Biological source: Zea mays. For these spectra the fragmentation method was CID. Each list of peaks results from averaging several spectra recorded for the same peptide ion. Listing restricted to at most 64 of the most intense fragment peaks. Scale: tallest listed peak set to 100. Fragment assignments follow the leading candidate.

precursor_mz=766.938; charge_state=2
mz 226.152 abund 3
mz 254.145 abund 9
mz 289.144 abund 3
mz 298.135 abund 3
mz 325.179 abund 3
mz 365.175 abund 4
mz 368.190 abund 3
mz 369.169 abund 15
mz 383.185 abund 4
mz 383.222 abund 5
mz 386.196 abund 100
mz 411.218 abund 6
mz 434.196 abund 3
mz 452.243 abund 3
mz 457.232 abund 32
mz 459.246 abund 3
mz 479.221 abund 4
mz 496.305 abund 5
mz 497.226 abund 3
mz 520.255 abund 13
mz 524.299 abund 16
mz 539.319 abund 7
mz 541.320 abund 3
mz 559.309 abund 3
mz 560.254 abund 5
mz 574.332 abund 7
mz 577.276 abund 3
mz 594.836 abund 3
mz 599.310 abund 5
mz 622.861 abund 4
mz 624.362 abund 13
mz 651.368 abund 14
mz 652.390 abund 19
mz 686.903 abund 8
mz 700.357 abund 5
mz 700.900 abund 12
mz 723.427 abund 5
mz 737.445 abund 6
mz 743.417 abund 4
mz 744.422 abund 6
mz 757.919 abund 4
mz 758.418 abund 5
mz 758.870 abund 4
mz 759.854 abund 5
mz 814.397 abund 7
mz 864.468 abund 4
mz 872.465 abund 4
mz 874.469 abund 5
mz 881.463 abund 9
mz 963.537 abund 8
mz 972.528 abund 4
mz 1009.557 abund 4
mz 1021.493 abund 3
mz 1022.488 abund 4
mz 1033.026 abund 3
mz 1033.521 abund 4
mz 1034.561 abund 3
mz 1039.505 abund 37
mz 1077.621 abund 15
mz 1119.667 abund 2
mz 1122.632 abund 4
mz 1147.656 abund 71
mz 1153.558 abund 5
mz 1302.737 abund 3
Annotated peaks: 289.14 y3 +GVN; 386.20 y4 +P; 457.23 y5 +A; 881.46 y9; 1009.56 y10 +K; 1122.63 y11 +L; 298.14 b3 +APE; 411.22 b4 +I; 524.30 b5 +L; 652.39 b6 +K; 864.47 b8 +PD; 963.54 b9 +V; 1147.66 b11 +IA; 574.33 b11++; 622.86 b12++ +P; 651.37 b13++ +G; 700.90 b14++ +V; 368.19 y4-H2O; 369.17 y4-NH3; 383.22 a4; 496.31 a5; 1119.67 a11; 757.92 precursor-H2O++; 758.42 precursor-NH3++; 226.15 KP internal; 254.15 PGV internal; 325.18 APGV internal
Hits:
1) APEILKPDVIAPGVN, 99%
PTMs: none; Calculated mass: 1531.8610 Da